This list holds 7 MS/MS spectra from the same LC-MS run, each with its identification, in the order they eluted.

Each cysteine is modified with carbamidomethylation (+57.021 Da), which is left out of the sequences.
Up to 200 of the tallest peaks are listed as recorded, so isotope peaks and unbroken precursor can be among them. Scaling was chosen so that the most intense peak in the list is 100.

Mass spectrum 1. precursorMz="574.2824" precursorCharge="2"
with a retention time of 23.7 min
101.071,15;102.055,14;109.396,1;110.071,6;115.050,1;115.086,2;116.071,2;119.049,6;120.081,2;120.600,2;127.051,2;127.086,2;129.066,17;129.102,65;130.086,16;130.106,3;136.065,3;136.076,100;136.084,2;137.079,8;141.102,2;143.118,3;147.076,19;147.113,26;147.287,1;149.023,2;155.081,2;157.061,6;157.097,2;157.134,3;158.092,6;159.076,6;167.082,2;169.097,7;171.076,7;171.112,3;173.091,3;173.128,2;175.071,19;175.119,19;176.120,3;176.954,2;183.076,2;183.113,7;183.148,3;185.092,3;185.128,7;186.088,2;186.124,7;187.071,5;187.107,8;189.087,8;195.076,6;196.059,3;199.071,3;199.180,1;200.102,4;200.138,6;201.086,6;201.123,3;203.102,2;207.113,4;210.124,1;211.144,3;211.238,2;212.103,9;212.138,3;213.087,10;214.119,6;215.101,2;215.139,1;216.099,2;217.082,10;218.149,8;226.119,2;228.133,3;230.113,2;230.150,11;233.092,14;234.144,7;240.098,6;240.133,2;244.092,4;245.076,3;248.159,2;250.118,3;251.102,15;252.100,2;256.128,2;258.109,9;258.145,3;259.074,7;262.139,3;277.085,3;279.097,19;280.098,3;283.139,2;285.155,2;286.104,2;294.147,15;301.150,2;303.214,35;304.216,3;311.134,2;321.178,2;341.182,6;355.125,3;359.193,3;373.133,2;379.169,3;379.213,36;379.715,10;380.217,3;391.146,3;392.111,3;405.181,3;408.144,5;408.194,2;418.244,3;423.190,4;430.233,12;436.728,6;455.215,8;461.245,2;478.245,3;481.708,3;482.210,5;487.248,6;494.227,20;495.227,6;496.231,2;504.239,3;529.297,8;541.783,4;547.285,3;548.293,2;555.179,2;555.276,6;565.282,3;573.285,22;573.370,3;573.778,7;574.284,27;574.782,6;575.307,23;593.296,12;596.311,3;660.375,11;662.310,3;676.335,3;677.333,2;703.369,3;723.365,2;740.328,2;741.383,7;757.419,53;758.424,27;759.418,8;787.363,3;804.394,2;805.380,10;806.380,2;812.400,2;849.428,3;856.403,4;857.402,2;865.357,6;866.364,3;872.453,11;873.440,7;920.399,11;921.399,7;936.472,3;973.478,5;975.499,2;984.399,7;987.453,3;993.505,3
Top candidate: SSTDPLEDKR
Estimated confidence: near certain
Mods: none
Chemical formula: C46H78N14O20
Monoisotopic mass: 1146.5517 Da
Intensity explained: 29%
Protein's organism: Chlorella vulgaris
Annotated peaks:
102.055: Imm-E
147.076: a2
157.061: b2-H2O
158.092: y1-NH3
175.071: b2
175.119: y1
176.120: y1 iso1
258.109: b3-H2O
303.214: y2
304.216: y2 iso1
373.133: b4-H2O
379.213: y6^2
379.715: y6^2 iso1
380.217: y6^2 iso2
391.146: b4
418.244: y3
436.728: y7^2
455.215: DPLE internal
478.245: y8-H2O^2
487.248: y8^2
547.285: y4
548.293: y4 iso1
565.282: precursor-H2O^2
574.284: precursor^2
574.782: precursor^2 iso1
660.375: y5
757.419: y6
758.424: y6 iso1
872.453: y7
973.478: y8
Likely co-fragmented peptide: YDEM(ox)VAEM(ox)K, charge 2, m/z 574.23; its peaks: y1 147.113, b2 279.097, y2 294.147, y3 423.190, y4 494.227, b4 555.179, y5 593.296, y6 740.328, y8 984.399

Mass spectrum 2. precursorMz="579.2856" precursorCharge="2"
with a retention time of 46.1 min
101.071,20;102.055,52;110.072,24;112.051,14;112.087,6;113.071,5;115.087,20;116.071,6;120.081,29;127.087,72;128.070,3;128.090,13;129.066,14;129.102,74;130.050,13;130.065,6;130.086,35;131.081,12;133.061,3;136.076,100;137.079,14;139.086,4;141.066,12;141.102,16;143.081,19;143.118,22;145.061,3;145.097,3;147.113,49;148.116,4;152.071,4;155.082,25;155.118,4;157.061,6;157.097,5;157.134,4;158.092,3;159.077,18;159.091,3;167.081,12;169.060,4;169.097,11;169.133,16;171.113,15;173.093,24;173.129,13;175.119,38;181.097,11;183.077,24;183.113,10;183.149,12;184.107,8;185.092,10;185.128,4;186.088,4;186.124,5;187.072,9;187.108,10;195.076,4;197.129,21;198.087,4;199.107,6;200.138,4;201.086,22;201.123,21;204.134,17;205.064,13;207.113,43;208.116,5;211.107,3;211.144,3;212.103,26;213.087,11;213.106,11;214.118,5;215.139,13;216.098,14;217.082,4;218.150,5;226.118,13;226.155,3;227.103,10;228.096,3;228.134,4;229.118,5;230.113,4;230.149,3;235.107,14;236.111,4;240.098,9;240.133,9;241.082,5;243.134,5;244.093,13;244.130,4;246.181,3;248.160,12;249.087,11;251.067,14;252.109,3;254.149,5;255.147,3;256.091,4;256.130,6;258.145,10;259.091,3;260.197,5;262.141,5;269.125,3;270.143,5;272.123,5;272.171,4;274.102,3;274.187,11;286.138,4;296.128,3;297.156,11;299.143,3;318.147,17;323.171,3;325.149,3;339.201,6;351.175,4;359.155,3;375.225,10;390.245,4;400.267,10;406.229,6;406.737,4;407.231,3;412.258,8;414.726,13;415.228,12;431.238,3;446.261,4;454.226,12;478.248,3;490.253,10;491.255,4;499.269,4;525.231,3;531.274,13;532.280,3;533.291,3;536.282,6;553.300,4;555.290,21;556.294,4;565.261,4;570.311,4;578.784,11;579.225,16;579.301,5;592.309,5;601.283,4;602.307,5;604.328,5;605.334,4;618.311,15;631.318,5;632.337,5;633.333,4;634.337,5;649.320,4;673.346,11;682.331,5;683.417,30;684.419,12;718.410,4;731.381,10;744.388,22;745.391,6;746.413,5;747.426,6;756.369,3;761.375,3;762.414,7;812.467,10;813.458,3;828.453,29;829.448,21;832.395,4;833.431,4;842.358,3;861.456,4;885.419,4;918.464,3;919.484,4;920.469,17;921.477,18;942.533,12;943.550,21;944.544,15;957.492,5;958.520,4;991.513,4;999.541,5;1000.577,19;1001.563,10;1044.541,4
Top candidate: EAEPLQDVEK
Estimated confidence: near certain
Mods: none
Chemical formula: C49H80N12O20
Monoisotopic mass: 1156.5612 Da
Intensity explained: 20%
Protein's organism: Chlorella vulgaris
Annotated peaks:
101.071: Imm-Q
102.055: a1
129.102: y1-H2O
130.086: y1-NH3
147.113: y1
148.116: y1 iso1
173.093: a2
183.077: b2-H2O
201.086: b2
258.145: y2-H2O
375.225: y3
414.726: y7^2
415.228: y7^2 iso1
490.253: y4
491.255: y4 iso1
601.283: y5-NH3
618.311: y5
731.381: y6
828.453: y7
957.492: y8

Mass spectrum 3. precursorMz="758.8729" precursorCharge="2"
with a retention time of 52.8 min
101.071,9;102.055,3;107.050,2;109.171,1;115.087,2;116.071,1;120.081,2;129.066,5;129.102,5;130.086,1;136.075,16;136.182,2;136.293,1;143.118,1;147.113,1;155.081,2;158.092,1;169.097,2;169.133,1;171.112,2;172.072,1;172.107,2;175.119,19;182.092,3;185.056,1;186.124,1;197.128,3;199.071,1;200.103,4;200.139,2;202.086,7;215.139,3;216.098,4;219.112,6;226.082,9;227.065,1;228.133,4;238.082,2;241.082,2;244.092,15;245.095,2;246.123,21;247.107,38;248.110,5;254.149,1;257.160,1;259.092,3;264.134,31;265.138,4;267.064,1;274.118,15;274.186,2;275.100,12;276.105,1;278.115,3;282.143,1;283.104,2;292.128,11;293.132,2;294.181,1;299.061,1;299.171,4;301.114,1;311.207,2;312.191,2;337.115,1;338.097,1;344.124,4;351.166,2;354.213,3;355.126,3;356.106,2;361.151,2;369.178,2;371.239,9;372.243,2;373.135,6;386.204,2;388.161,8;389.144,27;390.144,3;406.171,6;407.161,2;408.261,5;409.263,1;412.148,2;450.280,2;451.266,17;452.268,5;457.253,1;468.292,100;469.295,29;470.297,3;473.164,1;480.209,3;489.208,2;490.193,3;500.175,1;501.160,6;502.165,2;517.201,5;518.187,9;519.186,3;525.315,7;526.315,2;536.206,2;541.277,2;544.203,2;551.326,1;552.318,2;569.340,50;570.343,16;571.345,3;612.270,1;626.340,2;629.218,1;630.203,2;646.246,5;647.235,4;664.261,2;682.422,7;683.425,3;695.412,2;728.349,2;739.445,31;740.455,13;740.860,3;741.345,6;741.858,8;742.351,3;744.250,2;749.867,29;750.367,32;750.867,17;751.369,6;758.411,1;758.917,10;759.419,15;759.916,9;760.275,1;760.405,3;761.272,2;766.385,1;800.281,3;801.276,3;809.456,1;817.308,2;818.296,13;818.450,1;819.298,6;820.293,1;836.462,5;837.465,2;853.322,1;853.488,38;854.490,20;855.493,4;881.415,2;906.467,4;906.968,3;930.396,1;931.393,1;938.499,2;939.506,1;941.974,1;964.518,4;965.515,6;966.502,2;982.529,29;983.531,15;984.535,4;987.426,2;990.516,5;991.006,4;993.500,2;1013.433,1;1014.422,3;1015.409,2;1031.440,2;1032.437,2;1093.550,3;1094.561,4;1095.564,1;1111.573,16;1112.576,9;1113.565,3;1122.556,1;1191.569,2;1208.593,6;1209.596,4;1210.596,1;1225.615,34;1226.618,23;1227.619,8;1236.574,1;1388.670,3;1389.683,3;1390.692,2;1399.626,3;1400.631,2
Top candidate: QYNEENGITPPVR
Estimated confidence: near certain
Mods: none
Chemical formula: C65H101N19O23
Monoisotopic mass: 1515.7318 Da
Intensity explained: 73%
Protein's organism: Chlorella vulgaris
Annotated peaks:
101.071: a1
102.055: Imm-E
136.075: Imm-Y
143.118: GI-CO internal
158.092: y1-NH3
169.133: PV-CO internal
171.112: GI internal
172.072: NG internal
175.119: y1
197.128: PV internal
215.139: IT internal
216.098: NE-CO internal
226.082: NE-H2O internal
241.082: EE-H2O internal
244.092: NE internal
245.095: NE internal iso1
257.160: y2-NH3
259.092: EE internal
264.134: a2
265.138: a2 iso1
274.118: b2-H2O
274.186: y2
275.100: b2-NH3
276.105: b2-NH3 iso1
278.115: YN internal
283.104: ENG-H2O internal
292.128: b2
293.132: b2 iso1
294.181: PPV internal
301.114: ENG internal
312.191: ITP internal
354.213: y3-NH3
355.126: NEE-H2O internal
371.239: y3
372.243: y3 iso1
373.135: NEE internal
386.204: NGIT internal
388.161: b3-H2O
389.144: b3-NH3
390.144: b3-NH3 iso1
406.171: b3
450.280: y4-H2O
451.266: y4-NH3
452.268: y4-NH3 iso1
468.292: y4
469.295: y4 iso1
470.297: y4 iso2
517.201: b4-H2O
518.187: b4-NH3
519.186: b4-NH3 iso1
551.326: y5-H2O
552.318: y5-NH3
569.340: y5
570.343: y5 iso1
571.345: y5 iso2
646.246: b5-H2O
647.235: b5-NH3
664.261: b5
682.422: y6
683.425: y6 iso1
739.445: y7
740.455: y7 iso1
749.867: precursor-H2O^2
750.367: precursor-H2O^2 iso1
750.867: precursor-H2O^2 iso2
751.369: precursor-H2O^2 iso3
761.272: b6-NH3
817.308: b7-H2O
818.296: b7-NH3
819.298: b7-NH3 iso1
836.462: y8-NH3
837.465: y8-NH3 iso1
853.488: y8
854.490: y8 iso1
855.493: y8 iso2
930.396: b8-H2O
931.393: b8-H2O iso1
964.518: y9-H2O
982.529: y9
983.531: y9 iso1
984.535: y9 iso2
1031.440: b9-H2O
1032.437: b9-H2O iso1
1111.573: y10
1112.576: y10 iso1
1208.593: y11-NH3
1209.596: y11-NH3 iso1
1210.596: y11-NH3 iso2
1225.615: y11
1226.618: y11 iso1
1227.619: y11 iso2
1388.670: y12
1389.683: y12 iso1
1390.692: y12 iso2

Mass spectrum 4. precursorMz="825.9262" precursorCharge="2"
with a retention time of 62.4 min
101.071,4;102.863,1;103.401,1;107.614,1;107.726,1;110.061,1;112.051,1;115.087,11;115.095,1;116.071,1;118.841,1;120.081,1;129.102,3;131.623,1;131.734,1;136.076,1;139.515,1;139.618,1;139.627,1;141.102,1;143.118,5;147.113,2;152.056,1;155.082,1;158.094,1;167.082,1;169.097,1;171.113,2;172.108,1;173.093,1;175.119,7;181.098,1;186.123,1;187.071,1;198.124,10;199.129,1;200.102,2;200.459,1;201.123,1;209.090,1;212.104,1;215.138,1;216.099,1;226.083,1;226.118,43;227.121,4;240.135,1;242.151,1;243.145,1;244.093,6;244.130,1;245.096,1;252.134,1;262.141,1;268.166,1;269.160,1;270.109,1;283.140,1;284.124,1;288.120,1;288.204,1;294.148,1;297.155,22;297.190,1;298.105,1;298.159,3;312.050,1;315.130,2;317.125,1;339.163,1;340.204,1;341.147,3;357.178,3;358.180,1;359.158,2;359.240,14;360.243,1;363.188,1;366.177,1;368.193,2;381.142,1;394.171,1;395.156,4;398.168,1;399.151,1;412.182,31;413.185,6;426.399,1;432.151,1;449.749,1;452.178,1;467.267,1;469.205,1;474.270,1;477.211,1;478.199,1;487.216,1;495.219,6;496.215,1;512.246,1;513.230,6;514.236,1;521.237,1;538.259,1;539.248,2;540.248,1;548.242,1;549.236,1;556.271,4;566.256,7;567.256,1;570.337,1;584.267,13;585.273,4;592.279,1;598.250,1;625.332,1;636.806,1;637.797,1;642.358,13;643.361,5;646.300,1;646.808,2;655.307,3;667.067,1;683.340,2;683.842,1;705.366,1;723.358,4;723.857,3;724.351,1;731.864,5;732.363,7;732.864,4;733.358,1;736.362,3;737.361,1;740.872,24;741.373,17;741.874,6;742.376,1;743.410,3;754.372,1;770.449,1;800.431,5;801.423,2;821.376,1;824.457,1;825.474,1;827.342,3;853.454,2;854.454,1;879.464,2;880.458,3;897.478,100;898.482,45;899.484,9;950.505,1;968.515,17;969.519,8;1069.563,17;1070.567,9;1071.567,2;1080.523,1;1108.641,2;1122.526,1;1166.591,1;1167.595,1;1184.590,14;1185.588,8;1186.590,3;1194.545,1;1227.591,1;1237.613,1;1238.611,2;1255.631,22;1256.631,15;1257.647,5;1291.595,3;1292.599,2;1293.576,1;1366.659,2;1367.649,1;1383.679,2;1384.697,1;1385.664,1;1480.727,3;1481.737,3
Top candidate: AVPQADTAPGTPADALR
Estimated confidence: near certain
Mods: none
Chemical formula: C70H115N21O25
Monoisotopic mass: 1649.8373 Da
Intensity explained: 80%
Protein's organism: Chlorella vulgaris
Annotated peaks:
101.071: Imm-Q
141.102: AP-CO internal
143.118: a2
155.082: PG internal
158.094: y1-NH3
169.097: AP internal
171.113: b2
172.108: QA-CO internal
173.093: TA internal
175.119: y1
187.071: AD internal
198.124: PQ-CO internal
199.129: PQ-CO internal iso1
200.102: QA internal
226.118: PQ internal
227.121: PQ internal iso1
268.166: b3
270.109: ADT-H2O internal
284.124: PAD internal
288.120: ADT internal
288.204: y2
297.155: PQA internal
298.159: PQA internal iso1
315.130: QAD internal
359.158: ADTA internal
359.240: y3
360.243: y3 iso1
412.182: PQAD internal
413.185: PQAD internal iso1
474.270: y4
513.230: PQADT internal
514.236: PQADT internal iso1
539.248: PGTPAD internal
540.248: PGTPAD internal iso1
584.267: PQADTA internal
585.273: PQADTA internal iso1
625.332: y6-NH3
642.358: y6
643.361: y6 iso1
683.340: b7
731.864: y15-H2O^2
732.363: y15-NH3^2
732.864: y15-NH3^2 iso1
736.362: b8-H2O
737.361: b8-H2O iso1
740.872: y15^2
741.373: y15^2 iso1
741.874: y15^2 iso2
742.376: y15^2 iso3
743.410: y7
754.372: b8
800.431: y8
879.464: y9-H2O
880.458: y9-NH3
897.478: y9
898.482: y9 iso1
899.484: y9 iso2
950.505: y10-H2O
968.515: y10
969.519: y10 iso1
1069.563: y11
1070.567: y11 iso1
1071.567: y11 iso2
1184.590: y12
1185.588: y12 iso1
1186.590: y12 iso2
1237.613: y13-H2O
1238.611: y13-NH3
1255.631: y13
1256.631: y13 iso1
1366.659: y14-NH3
1383.679: y14
1480.727: y15
1481.737: y15 iso1

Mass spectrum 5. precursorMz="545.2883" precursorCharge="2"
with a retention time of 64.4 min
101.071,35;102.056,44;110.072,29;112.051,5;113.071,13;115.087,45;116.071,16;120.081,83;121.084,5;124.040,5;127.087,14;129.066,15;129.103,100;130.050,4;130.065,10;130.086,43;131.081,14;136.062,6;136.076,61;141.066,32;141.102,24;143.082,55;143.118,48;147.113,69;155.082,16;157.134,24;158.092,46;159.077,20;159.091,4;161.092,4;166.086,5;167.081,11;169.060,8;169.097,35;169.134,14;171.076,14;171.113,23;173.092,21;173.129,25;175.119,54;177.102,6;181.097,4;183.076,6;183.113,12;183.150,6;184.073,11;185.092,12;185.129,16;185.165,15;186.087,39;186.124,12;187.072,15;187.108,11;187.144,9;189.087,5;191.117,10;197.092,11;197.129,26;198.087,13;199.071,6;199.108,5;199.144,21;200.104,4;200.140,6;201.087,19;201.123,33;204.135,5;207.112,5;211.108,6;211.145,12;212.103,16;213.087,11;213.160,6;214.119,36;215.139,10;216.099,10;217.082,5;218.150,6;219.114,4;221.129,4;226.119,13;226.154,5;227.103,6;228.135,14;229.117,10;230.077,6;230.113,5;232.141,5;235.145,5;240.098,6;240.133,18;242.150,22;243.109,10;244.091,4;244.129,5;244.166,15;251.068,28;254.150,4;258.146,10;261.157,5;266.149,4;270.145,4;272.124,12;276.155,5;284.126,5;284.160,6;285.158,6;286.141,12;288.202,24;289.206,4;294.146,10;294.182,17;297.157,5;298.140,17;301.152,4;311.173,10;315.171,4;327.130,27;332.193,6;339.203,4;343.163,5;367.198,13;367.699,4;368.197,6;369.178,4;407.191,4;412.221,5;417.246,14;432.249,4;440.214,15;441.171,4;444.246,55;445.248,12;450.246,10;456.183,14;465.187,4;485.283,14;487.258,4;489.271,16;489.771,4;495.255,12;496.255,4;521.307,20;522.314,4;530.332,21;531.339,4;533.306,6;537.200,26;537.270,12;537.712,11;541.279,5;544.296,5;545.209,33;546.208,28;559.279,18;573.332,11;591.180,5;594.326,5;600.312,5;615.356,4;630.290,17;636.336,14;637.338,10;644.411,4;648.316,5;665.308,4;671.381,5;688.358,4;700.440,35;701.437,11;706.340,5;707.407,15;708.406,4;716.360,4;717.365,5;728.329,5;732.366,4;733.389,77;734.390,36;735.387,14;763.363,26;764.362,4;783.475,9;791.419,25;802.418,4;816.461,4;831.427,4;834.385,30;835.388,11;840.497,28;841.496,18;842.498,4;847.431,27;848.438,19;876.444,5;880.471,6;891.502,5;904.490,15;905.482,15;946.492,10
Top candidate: NAGM(ox)GLIELR
Estimated confidence: very likely
Mods: oxidation on M4
Chemical formula: C45H80N14O15S
Monoisotopic mass: 1088.5648 Da
Intensity explained: 13%
Protein's organism: Chlorella vulgaris
Annotated peaks:
102.056: Imm-E
158.092: a2
169.060: b2-NH3
175.119: y1
186.087: b2
243.109: b3
288.202: y2
289.206: y2 iso1
417.246: y3
496.255: b6-CH4SO
530.332: y4
531.339: y4 iso1
700.440: y6
701.437: y6 iso1
783.475: y7-CH4SO
840.497: y8-CH4SO
841.496: y8-CH4SO iso1
842.498: y8-CH4SO iso2
904.490: y8
Likely co-fragmented peptide: AAVNPDNLFK, charge 2, m/z 544.79; its peaks: b2 143.082, y1 147.113, b3 242.150, y2 294.182, y4 521.307, y5 636.336, y6 733.389, y7 847.431

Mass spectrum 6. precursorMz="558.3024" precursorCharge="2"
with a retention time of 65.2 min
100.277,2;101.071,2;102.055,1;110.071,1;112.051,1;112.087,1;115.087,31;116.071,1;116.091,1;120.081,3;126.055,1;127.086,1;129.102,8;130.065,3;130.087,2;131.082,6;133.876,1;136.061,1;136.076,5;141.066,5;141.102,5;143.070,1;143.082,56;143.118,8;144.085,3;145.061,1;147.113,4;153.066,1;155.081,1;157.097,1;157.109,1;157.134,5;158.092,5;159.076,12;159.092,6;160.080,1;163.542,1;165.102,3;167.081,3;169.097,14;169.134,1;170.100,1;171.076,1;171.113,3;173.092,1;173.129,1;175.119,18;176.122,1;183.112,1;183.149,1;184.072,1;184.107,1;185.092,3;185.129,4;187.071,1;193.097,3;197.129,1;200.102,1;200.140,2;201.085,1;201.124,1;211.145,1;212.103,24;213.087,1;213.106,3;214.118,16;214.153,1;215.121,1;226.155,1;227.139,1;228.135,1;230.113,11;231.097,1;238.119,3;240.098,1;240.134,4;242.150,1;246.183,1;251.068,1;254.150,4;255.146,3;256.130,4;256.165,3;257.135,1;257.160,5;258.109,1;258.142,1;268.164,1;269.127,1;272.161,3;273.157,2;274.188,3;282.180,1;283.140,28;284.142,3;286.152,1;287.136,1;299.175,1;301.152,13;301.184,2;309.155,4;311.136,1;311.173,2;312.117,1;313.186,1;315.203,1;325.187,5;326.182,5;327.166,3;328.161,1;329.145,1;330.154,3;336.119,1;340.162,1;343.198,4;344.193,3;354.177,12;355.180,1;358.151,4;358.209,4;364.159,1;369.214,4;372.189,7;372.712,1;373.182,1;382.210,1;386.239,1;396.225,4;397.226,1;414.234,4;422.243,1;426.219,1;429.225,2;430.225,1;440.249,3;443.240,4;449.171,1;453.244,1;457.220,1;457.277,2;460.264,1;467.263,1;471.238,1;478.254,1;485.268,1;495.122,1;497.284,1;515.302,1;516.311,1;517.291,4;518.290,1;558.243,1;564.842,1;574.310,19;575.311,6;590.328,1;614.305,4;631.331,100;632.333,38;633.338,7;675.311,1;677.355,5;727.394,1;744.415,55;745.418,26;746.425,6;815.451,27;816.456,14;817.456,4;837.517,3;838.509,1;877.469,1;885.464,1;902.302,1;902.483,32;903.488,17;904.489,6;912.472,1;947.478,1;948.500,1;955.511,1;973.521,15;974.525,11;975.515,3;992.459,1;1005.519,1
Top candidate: AAASALGGGWVR
Estimated confidence: near certain
Mods: none
Chemical formula: C49H78N16O14
Monoisotopic mass: 1114.5883 Da
Intensity explained: 77%
Annotated peaks:
112.087: Imm-R-NH3
115.087: a2
116.091: a2 iso1
131.082: AS-CO internal
141.066: AS-H2O internal
143.082: b2
143.118: LG-CO internal
144.085: b2 iso1
157.109: y1-H2O
157.134: AL-CO internal
158.092: y1-NH3
159.076: AS internal
159.092: Imm-W
160.080: AS internal iso1
171.113: LG internal
175.119: y1
176.122: y1 iso1
185.129: AL internal
212.103: AAS-H2O internal
213.106: AAS-H2O internal iso1
214.118: b3
215.121: b3 iso1
228.135: LGG internal
230.113: AAS internal
242.150: ALG internal
254.150: SAL-H2O internal
257.160: y2-NH3
272.161: SAL internal
273.157: a4
274.188: y2
283.140: b4-H2O
284.142: b4-H2O iso1
301.152: b4
343.198: ASAL internal
344.193: a5
354.177: b5-H2O
355.180: b5-H2O iso1
358.151: GGGW internal
372.189: b5
372.712: y7^2
443.240: y3-NH3
457.277: a6
460.264: y3
467.263: b6-H2O
478.254: y10-H2O^2
485.268: b6
517.291: y4
518.290: y4 iso1
574.310: y5
575.311: y5 iso1
614.305: y6-NH3
631.331: y6
632.333: y6 iso1
633.338: y6 iso2
727.394: y7-NH3
744.415: y7
745.418: y7 iso1
746.425: y7 iso2
815.451: y8
816.456: y8 iso1
817.456: y8 iso2
885.464: y9-NH3
902.483: y9
903.488: y9 iso1
904.489: y9 iso2
955.511: y10-H2O
973.521: y10
974.525: y10 iso1

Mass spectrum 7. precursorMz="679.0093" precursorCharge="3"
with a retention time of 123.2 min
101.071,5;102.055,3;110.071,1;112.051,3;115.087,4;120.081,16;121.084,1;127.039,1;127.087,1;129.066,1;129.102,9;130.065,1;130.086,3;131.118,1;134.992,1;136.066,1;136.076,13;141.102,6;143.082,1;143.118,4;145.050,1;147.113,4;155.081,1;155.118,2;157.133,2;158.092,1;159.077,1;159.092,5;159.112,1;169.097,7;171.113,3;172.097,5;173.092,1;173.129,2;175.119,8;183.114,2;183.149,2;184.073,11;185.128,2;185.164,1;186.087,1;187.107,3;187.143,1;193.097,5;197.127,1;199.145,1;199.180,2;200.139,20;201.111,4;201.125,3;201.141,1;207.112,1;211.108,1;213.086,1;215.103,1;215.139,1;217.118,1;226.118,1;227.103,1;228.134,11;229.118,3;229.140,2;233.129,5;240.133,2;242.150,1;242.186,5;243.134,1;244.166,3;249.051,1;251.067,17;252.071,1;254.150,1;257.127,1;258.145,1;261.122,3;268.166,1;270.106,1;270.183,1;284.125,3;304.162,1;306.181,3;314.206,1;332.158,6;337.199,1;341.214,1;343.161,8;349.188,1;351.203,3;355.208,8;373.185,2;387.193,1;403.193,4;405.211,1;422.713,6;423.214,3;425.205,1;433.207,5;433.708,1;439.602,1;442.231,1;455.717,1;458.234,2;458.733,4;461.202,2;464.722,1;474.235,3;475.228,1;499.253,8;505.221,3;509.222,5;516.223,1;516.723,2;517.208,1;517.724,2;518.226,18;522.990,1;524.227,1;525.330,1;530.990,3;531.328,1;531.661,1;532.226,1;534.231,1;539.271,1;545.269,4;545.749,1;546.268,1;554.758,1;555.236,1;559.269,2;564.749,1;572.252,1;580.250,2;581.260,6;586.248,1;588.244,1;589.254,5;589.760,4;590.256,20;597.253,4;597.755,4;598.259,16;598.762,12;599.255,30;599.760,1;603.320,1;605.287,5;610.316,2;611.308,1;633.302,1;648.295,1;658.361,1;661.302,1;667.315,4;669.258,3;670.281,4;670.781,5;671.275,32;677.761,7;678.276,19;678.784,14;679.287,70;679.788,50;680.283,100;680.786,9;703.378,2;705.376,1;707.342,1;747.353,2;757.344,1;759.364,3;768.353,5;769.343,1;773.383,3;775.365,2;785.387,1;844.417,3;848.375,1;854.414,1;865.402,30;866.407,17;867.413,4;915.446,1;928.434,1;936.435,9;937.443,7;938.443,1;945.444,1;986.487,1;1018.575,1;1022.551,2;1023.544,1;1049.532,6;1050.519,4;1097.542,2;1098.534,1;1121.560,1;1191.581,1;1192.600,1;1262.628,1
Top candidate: NIDVPAYAAALAPYAETER
Estimated confidence: near certain
Mods: none
Chemical formula: C91H139N23O30
Monoisotopic mass: 2034.0058 Da
Intensity explained: 21%
Protein's organism: Chlorella vulgaris
Annotated peaks:
102.055: Imm-E
136.076: Imm-Y
158.092: y1-NH3
175.119: y1
200.139: a2
201.141: a2 iso1
211.108: b2-NH3
228.134: b2
229.140: b2 iso1
268.166: VPA internal
304.162: y2
332.158: PAY internal
343.161: b3
387.193: y3-H2O
405.211: y3
425.205: b4-NH3
433.207: y7^2
433.708: y7^2 iso1
442.231: b4
461.202: PYAE internal
474.235: PAYAA internal
545.269: PAYAAA internal
546.268: PAYAAA internal iso1
605.287: y5
610.316: b6
768.353: y6
773.383: b7
844.417: b8
848.375: y7-NH3
865.402: y7
866.407: y7 iso1
867.413: y7 iso2
915.446: b9
936.435: y8
937.443: y8 iso1
938.443: y8 iso2
986.487: b10
1049.532: y9
1191.581: y11
1262.628: y12

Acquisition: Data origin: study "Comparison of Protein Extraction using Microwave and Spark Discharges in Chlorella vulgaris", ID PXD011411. In terms of species, the sample is from Chlorella vulgaris. Conditions of this sample: material: whole cells; treatment: spark discharge; extract: pellet; time: directly processed. The sample was digested using trypsin. Note that the data were acquired on Q Exactive with HCD fragmentation.